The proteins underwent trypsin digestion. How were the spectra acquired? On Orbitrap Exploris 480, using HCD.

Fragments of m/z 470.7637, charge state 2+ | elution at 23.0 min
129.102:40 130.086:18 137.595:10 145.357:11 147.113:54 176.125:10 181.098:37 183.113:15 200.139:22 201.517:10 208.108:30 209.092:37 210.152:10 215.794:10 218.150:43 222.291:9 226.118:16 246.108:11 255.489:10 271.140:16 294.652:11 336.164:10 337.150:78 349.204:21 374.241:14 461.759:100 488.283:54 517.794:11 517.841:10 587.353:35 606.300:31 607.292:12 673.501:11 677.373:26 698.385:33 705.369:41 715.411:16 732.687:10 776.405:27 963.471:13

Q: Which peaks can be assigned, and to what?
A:
ion	m/z
y1	147.11
y2	218.15
y4	374.24
y5	488.28
y6	587.35
y7	715.41
b2	226.12
y1-H2O	129.10
y1-NH3	130.09
y2-H2O	200.14
y7-NH3	698.39
b2-H2O	208.11
b2-NH3	209.09
b3-H2O	336.16
b3-NH3	337.15
b6-H2O	606.30
b7-H2O	705.37
b8-H2O	776.41
parent-H2O²⁺	461.76
internal-VNG	271.14

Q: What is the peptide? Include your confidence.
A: {"QPQVNGVAK": 0.99}

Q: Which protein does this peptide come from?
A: FK506-binding protein (LOC113503552, A0A7E5WM09), residues 266 to 274 (not unique: other genes encoding it, 1).

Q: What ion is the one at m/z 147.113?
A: Identity of m/z 147.113: y1 - the last residue (K), charge 1+.